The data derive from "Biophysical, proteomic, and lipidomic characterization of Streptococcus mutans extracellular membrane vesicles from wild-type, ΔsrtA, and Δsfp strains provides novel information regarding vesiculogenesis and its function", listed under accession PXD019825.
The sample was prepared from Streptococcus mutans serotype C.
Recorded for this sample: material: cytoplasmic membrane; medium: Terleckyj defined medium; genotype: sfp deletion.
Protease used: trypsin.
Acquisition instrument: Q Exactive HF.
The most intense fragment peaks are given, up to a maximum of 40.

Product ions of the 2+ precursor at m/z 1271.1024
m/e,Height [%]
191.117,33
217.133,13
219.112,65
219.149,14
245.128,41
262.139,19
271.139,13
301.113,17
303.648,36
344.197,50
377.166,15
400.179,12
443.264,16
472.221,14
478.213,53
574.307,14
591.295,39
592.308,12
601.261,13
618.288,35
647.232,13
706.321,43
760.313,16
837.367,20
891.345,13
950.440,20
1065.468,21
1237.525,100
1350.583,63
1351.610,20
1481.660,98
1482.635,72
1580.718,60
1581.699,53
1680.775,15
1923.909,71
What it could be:
1) AFVGNEPFVVMLGDDLMDITDDK | 0.99
Modified residues: none
Share of listed intensity explained: 73%
Bond coverage: 13 of 22
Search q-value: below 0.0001
Protein match: UTP--glucose-1-phosphate uridylyltransferase (gluA, O66123)
Residues: 120-142
Taxon: Streptococcus mutans
Peaks accounted for: 191.117 is a2+ | 217.133 is internal-PF-CO | 219.112 is b2+ | 245.128 is internal-PF | 262.139 is y2+ | 271.139 is internal-VGN | 301.113 is internal-GNE | 344.197 is internal-PFV | 377.166 is y3+ | 400.179 is internal-VGNE | 443.264 is internal-PFVV | 472.221 is b5-NH3+ | 478.213 is y4+ | 574.307 is internal-PFVVM | 591.295 is y5+ | 601.261 is b6-NH3+ | 618.288 is b6+ | 706.321 is y6+ | 837.367 is y7+ | 950.440 is y8+ | 1065.468 is y9+ | 1237.525 is y11+ | 1481.660 is y13+ | 1580.718 is y14+ | 1923.909 is y17+